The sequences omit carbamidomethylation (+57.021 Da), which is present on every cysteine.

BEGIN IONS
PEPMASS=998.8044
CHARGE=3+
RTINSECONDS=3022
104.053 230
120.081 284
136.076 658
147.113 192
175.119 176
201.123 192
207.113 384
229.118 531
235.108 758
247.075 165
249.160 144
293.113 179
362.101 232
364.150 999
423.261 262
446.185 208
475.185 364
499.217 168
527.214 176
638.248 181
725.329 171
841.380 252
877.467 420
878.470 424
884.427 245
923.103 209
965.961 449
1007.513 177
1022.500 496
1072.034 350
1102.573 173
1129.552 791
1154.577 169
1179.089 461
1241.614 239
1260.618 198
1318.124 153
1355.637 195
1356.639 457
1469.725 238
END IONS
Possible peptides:
#1 LDMDYVDVLYCHRPDASTPIEETVR | 90%
Modifications: only the fixed ones | Monoisotopic mass: 2993.3899 Da | Precursor error: +0.5 ppm | Protein's organism: Arabidopsis thaliana | Precursor neutral mass: 2993.391 Da | Residues whose order the peaks leave open: L1-D2, C11-D15, A16-V24
Explained peaks: 104.05 immonium M, 136.08 immonium Y, 175.12 y1, 201.12 a2, 229.12 b2, 247.08 int. DM, 362.10 int. DMD, 475.19 b4, 638.25 b5, 884.43 y15++, 965.96 y16++, 1022.50 y17++, 1072.03 y18++, 1102.57 y10, 1129.55 y19++, 1179.09 y20++, 1260.62 y21++, 1318.12 y22++

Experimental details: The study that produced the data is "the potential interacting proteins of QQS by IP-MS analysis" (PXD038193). Species: Arabidopsis thaliana. Conditions of this sample: material: anthers; time: flower stage 12-15; genotype: QQS overexpression (35S:QQS-Flag); extract: anti-FLAG immunoprecipitation. Proteolysis was carried out with trypsin. Tandem mass spectra were obtained on LTQ by means of HCD fragmentation.